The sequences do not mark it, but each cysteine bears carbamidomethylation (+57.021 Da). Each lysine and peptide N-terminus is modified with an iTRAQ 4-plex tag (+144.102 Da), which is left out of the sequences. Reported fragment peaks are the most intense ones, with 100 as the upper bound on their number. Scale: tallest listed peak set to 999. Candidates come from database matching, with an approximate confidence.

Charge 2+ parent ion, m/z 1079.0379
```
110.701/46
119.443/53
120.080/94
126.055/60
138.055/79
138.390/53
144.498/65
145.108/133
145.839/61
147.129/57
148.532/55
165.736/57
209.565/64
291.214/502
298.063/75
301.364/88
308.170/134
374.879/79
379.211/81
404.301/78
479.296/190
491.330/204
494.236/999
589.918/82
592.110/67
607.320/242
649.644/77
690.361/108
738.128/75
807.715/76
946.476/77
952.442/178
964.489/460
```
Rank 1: YADLTEDQLPSCESLK
Confidence: firm, 99%
Precursor error: +2.9 ppm
Explained intensity: 67%
Source protein: Phosphoglycerate mutase 1 (Pgam1, Q9DBJ1)
Protein's organism: Mus musculus
Observed mass: 2156.061 Da
Peak annotations: 145.108 tag ion | 291.214 y1 | 308.170 b1 | 379.211 b2 | 404.301 y2 | 491.330 y3 | 494.236 b3 | 607.320 b4 | 690.361 b5-18 | 946.476 y7-18 | 952.442 b7 | 964.489 y7

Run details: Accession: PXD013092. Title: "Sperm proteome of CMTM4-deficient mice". Sample organism: Mus musculus. Sample conditions: material: sperm; itraq mix: Cmtm4 knockout and wild type. Proteins were subjected to digestion with trypsin. Recorded on Q Exactive.